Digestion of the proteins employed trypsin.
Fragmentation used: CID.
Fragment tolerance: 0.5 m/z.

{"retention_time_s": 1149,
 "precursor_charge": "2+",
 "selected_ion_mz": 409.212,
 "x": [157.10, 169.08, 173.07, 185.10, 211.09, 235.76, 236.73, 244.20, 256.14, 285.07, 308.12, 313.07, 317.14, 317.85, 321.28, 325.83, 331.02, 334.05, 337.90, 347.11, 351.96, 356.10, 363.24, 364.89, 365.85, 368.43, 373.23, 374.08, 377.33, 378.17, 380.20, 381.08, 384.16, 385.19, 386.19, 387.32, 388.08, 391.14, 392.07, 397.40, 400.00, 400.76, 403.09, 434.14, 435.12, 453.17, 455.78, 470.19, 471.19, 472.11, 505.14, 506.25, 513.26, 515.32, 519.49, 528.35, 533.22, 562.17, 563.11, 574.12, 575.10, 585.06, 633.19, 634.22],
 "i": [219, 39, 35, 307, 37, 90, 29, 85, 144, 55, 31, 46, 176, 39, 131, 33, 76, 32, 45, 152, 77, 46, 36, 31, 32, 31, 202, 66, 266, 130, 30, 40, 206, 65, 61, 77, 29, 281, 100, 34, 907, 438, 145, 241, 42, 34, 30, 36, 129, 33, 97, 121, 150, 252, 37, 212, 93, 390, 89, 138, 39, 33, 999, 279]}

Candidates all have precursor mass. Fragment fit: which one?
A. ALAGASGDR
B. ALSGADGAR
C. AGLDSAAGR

Answer: A

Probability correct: 99%
Peak labels: 347.11 = y3 +GDR, 434.14 = y4 +S, 505.14 = y5 +A, 562.17 = y6 +G, 633.19 = y7 +A, 317.14 = y7(2+), 185.10 = b2 +AL, 256.14 = b3 +A, 313.07 = b4 +G, 384.16 = b5 +A, 471.19 = b6 +S, 528.35 = b7 +G, 453.17 = b6-H2O, 157.10 = a2 or y1-H2O, 400.00 = parent-H2O(2+), 385.19 = b5 iso1, 435.12 = y4 iso1, 472.11 = b6 iso1, 563.11 = y6 iso1, 634.22 = y7 iso1